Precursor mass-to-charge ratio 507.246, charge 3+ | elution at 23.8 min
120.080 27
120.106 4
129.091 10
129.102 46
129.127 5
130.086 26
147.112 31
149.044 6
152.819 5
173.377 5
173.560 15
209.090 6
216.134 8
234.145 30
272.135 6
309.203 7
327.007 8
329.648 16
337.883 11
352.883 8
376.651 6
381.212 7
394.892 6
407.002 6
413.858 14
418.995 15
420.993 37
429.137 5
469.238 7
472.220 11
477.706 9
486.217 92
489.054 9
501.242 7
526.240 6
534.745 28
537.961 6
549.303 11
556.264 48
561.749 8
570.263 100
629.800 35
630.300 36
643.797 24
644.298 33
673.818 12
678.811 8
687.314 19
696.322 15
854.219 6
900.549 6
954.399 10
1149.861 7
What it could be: {"DRDRDQANPAFSK": "99%"}
Modified residues: none | Formula: C62H98N22O23 | Theoretical neutral mass: 1518.7175 Da | Matched intensity: 59% | Backbone bonds with an ion: 7 of 12 | Measured neutral mass: 1518.716 Da | Order not fixed by the main ion series: D1-R2, D3-D5, Q6-N8
Annotation:
120.080 27 F immonium
120.106 4 ?
129.091 10 ?
129.102 46 y1-H2O
129.127 5 ?
130.086 26 y1-NH3
147.112 31 y1
149.044 6 ?
152.819 5 ?
173.377 5 ?
173.560 15 ?
209.090 6 ?
216.134 8 y2-H2O
234.145 30 y2
272.135 6 b2
309.203 7 ?
327.007 8 ?
329.648 16 b5^2+
337.883 11 ?
352.883 8 ?
376.651 6 ?
381.212 7 y3
394.892 6 ?
407.002 6 ?
413.858 14 ?
418.995 15 ?
420.993 37 ?
429.137 5 ?
469.238 7 ?
472.220 11 ?
477.706 9 b8-NH3^2+
486.217 92 b8^2+
489.054 9 ?
501.242 7 precursor-H2O^3+
526.240 6 b4-NH3
534.745 28 b9^2+
537.961 6 ?
549.303 11 y5
556.264 48 ?
561.749 8 b10-NH3^2+
570.263 100 b10^2+
629.800 35 ?
630.300 36 ?
643.797 24 b11^2+
644.298 33 b11^2+ 13C
673.818 12 ?
678.811 8 ?
687.314 19 b12^2+
696.322 15 ?
854.219 6 ?
900.549 6 ?
954.399 10 b8-NH3
1149.861 7 ?

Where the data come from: Enzyme: trypsin. Data were collected on Orbitrap Fusion.